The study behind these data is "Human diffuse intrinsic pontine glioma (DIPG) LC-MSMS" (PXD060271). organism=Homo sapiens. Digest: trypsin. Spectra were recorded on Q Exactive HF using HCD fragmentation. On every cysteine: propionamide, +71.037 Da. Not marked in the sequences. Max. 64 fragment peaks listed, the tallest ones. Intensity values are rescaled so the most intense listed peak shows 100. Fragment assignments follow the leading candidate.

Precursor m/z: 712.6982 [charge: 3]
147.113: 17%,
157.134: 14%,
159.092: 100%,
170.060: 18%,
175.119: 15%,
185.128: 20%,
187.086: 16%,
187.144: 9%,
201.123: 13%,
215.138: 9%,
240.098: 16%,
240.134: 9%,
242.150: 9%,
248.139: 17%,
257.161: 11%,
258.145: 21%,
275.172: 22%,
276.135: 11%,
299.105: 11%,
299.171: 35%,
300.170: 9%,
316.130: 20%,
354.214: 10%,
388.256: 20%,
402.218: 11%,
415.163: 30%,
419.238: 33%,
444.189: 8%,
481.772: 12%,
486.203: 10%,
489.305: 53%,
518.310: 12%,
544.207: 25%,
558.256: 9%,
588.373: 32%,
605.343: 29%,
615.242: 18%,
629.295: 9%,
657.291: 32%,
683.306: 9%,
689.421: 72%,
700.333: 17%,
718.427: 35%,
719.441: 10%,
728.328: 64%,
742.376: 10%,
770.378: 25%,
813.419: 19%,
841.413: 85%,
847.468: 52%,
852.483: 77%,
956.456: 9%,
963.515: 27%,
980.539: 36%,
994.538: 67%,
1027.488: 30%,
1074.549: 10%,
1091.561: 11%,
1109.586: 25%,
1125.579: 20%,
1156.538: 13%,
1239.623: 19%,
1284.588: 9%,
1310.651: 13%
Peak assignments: 147.113: y1 | 275.172: y2 | 388.256: y3 | 489.305: y4 | 588.373: y5 | 689.421: y6 | 852.483: y7 | 980.539: y8 | 1109.586: y9 | 486.203: b5 | 615.242: b6 | 728.328: b7 | 841.413: b8 | 1027.488: b9 | 1156.538: b10 | 1284.588: b11 | 257.161: y2-H2O | 258.145: y2-NH3 | 963.515: y8-NH3 | 481.772: y8-H2O++ | 1091.561: y9-H2O | 700.333: a7 | 813.419: a8 | 187.144: int(TL-CO) | 201.123: int(TV) | 215.138: int(TL) | 242.150: int(LQ) | 300.170: int(IW) | 316.130: int(WE) | 415.163: int(PGME) | 444.189: int(WEQ) | 544.207: int(PGMEE) | 657.291: int(PGMEEL) | 159.092: Imm-W
Ranked matches:
1) APGMEELIWEQYTVTLQK (99%)
Formula: C97H150N22O30S; Monoisotopic mass: 2135.0609 Da; Mass error: +5.6 ppm; Share of listed intensity explained: 63%; Backbone bonds with an ion: 13 of 17; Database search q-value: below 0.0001; Protein: Tight junction protein 2 (TJP2, Q9UDY2); Position in protein: 21-38; Taxon: Homo sapiens; Precursor neutral mass: 2135.073 Da; Order taken from the database: A1-E5